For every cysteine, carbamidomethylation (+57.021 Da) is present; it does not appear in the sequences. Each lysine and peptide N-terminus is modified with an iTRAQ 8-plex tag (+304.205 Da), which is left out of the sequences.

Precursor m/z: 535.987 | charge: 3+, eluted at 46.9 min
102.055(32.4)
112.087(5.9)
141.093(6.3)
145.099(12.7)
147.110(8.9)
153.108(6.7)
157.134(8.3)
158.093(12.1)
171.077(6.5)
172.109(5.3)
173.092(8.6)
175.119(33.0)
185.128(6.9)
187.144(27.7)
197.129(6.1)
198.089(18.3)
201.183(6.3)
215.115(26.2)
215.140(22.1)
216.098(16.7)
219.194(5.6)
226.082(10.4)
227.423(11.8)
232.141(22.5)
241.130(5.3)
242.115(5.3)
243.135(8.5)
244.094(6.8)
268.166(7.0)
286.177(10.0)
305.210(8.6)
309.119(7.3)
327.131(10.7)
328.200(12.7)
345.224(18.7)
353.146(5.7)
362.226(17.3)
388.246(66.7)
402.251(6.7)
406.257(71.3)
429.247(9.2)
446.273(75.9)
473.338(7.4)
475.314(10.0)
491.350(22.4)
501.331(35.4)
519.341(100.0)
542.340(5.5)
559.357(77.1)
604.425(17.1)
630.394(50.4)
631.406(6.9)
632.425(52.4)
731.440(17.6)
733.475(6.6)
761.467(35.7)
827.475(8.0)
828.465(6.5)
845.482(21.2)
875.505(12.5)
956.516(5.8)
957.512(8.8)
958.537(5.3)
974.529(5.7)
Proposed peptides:
1. TLLENTAITIGR (0.99)
Modified residues: only the fixed ones; Intensity explained: 82%
Interpreted peaks: b2 519.341, y5 559.357, y4 446.273, b1 406.257, b3 632.425, y6 630.394, b4 761.467, b2-H2O 501.331, y1 175.119, imm(E) 102.055, internal IT-CO 187.144, y2-NH3 215.115, y2 232.141, a2 491.350, internal IT 215.140, y8 845.482, y3 345.224, internal NT-H2O 198.089, y7 731.440, a3 604.425, internal NT 216.098, y3-NH3 328.200, b5 875.505, y1-NH3 158.093, internal EN-H2O 226.082, internal TAI 286.177, y4-NH3 429.247, y9-NH3 957.512, internal TA 173.092, whole tag 305.210, internal LE 243.135, internal AI-CO 157.134, y8-H2O 827.475, internal TAI-H2O 268.166, internal AI 185.128, internal EN 244.094, a4 733.475, y8-NH3 828.465, internal IT-H2O 197.129, imm(R-NH3) 112.087, y9-H2O 956.516, y9 974.529, y5-NH3 542.340, b6-H2O 958.537

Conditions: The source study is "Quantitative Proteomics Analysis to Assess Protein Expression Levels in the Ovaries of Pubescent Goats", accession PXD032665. Species sampled: Capra hircus. Experimental condition: strain: Anhui white goat; material: ovary; itraq mix: prepubertal and pubertal ovaries. Protein digestion was performed with trypsin. Mass spectrometer used: Q Exactive HF.